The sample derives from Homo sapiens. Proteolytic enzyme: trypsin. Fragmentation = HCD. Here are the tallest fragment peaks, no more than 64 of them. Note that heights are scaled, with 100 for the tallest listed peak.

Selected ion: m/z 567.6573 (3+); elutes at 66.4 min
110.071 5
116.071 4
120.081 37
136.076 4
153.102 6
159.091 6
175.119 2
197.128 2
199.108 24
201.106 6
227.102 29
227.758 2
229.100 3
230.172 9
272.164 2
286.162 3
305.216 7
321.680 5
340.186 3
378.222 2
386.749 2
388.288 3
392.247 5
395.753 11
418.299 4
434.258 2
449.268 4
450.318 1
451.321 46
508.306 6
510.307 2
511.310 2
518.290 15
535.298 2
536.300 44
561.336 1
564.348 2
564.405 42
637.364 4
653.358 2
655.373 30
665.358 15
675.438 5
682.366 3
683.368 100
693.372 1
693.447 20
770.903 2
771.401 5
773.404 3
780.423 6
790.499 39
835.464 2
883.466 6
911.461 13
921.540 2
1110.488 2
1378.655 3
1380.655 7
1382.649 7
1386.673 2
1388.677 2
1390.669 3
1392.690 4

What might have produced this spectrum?
[TMTpro]-SGSFPMPELK[TMTpro]
Confidence in the match: very strong, 99%
Not ruled out: none found

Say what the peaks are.
immonium F at 120.081, internal PE-28 at 199.108, internal PM-28 at 201.106, internal PE at 227.102, internal PM at 229.100, cleaved tag at 305.216, internal PEL at 340.186, y4-18^2+ at 386.749, b1 at 392.247, y4^2+ at 395.753, b2 at 449.268, y1 at 451.321, a3 at 508.306, b3-18 at 518.290, b3 at 536.300, y2 at 564.405, a4 at 655.373, b4-18 at 665.358, y3-18 at 675.438, b4 at 683.368, y3 at 693.447, b5 at 780.423, y4 at 790.499, a6 at 883.466, b6 at 911.461, y5 at 921.540

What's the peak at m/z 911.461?
Peak m/z 911.461 -> b6: the first 6 residues (SGSFPM), charge 1+.

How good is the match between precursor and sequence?
Computed m/z 567.6561, giving +2.1 ppm error.

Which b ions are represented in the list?
b1, b2, b3, b4, b5 and b6.

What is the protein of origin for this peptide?
Integrin alpha-1 (ITGA1, P56199), residues 992 to 1001.